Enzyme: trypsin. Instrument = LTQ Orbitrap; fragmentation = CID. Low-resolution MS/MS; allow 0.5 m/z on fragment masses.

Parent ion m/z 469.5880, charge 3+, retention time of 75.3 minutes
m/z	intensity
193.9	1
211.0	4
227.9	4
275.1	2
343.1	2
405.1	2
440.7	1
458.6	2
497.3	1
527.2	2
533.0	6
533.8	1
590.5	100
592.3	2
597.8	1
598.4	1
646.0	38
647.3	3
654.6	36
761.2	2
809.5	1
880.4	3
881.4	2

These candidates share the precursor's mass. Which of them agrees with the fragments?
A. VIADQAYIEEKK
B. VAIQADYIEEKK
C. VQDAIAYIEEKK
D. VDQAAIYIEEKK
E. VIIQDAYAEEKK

Answer: C
Ion matches (b and y): 12 for A, 8 for B, 15 for C, 10 for D and 4 for E.

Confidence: secure, 99%
Explained peaks: 211.0 = b2-NH3 | 227.9 = b2 | 405.1 = y6^2+ | 590.5 = y10^2+ | 646.0 = y5 or y11-NH3^2+ | 654.6 = y11^2+ | 761.2 = b7 | 880.4 = y7 | 881.4 = y7 iso1